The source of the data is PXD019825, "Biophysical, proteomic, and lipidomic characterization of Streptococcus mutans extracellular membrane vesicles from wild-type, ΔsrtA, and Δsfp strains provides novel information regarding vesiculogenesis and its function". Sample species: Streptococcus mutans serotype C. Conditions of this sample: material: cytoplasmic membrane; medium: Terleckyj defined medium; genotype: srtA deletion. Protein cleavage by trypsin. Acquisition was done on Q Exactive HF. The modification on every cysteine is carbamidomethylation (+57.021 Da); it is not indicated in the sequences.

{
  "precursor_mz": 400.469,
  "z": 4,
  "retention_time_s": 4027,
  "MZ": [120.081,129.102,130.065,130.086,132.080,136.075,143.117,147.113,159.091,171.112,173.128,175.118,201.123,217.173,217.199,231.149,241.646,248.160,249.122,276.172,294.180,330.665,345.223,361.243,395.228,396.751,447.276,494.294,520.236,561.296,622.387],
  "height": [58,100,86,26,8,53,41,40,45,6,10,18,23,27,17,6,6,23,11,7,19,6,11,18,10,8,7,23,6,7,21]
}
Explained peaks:
y(1)+: 147.113
y(2)+: 294.180
y(3)+: 395.228
y(4)+: 494.294
y(5)+: 622.387
y(7)++: 396.751
y(8)++: 447.276
b(2)+: 276.172
b(4)+: 520.236
y(1)-H2O+: 129.102
y(1)-NH3+: 130.086
immonium F: 120.081
immonium W: 159.091
Best match: KFEDWTGIKVTFK
Match probability: 99%
Calculated mass: 1597.8504 Da
Intensity explained: 50%
Bonds covered: 9 of 12
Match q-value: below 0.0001
Organism: Streptococcus mutans
Residues the ladder does not order: K1-F2, E3-D4, G7-I8